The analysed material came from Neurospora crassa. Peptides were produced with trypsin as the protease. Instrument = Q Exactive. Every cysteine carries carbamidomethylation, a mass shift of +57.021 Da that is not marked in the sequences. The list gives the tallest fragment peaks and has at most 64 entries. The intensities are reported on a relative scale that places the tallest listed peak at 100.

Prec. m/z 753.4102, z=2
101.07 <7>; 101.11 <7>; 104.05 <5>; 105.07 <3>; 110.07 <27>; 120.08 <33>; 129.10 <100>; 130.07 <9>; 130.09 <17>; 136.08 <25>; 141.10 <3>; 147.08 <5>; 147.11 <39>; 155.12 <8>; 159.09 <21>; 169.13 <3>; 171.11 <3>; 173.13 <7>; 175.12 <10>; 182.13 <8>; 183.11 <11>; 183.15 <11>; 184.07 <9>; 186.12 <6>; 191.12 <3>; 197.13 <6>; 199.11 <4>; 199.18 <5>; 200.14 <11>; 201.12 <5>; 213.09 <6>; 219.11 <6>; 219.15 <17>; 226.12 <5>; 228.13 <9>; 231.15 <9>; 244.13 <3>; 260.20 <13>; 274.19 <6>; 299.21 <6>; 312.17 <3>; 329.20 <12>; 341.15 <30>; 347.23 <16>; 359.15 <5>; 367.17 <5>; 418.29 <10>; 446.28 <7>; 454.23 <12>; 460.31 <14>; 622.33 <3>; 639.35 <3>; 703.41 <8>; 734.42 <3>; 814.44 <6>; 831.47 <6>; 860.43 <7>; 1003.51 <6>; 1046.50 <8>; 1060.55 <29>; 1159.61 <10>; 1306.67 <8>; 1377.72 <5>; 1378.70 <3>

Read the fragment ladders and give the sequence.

With a charge of 2+, the precursor at m/z 753.4102 amounts to 1504.806 Da as a neutral molecule.

y-ion ladder, read starting at the C-terminus, from H2O plus a proton (19.018):
y1 147.11: +128.09 = K
y2 260.20: +113.09 = L/I
y3 347.23: +87.03 = S
y4 460.31: +113.08 = L/I
y6 703.41: +243.10 = a mass that would fit D + Q, or E + N, or G + W
y7 831.47: +128.06 = Q
y9 1003.51: +172.04 = a mass that would fit D + G
y10 1060.55: +57.04 = G
y? 1377.72: +317.17 = a gap, left open
What remains between the final y ion and the whole peptide (MH+)? 128.09 = K

Start at 1.007 (a proton) and follow the b series from the N-terminus:
b2 200.14: +199.13 = a mass that would fit A + K
b4 446.28: +246.14 = a mass that would fit F + V
b? 860.43: +414.15 = a gap, left open
b? 1046.50: +186.07 = W

Given the precursor mass, the b ion at 200.14 and the y ion at 1377.72 break bonds that are 71.04 apart: A
Given the precursor mass, the b ion at 860.43 and the y ion at 703.41 break bonds that are 57.02 apart: G

Putting the steps together: KA[246.14]G[172.04]QGWLSLK. This is not a full sequence. Read L as L or I.

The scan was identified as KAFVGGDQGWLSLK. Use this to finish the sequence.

246.14: FV, 246.137 by calculation
172.04: GD, 172.048 by calculation
Its calculated mass is 1504.804 Da, and the precursor gives 1504.806.

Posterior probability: 99%
Labelled peaks:
Imm-Q 101.07
a1 101.11
Imm-F 120.08
y1-H2O 129.10
y1-NH3 130.09
y1 147.11
Imm-W 159.09
int(LS-CO) 173.13
b2-H2O 182.13
b2-NH3 183.11
int(AF-CO) 191.12
b2 200.14
int(LS) 201.12
int(AF) 219.11
y2 260.20
b3-H2O 329.20
y3 347.23
a4 418.29
b4 446.28
y4 460.31
y6 703.41
y7-NH3 814.44
y7 831.47
b9 860.43
y9 1003.51
b10 1046.50
y10 1060.55
b11 1159.61
y12 1306.67
y13 1377.72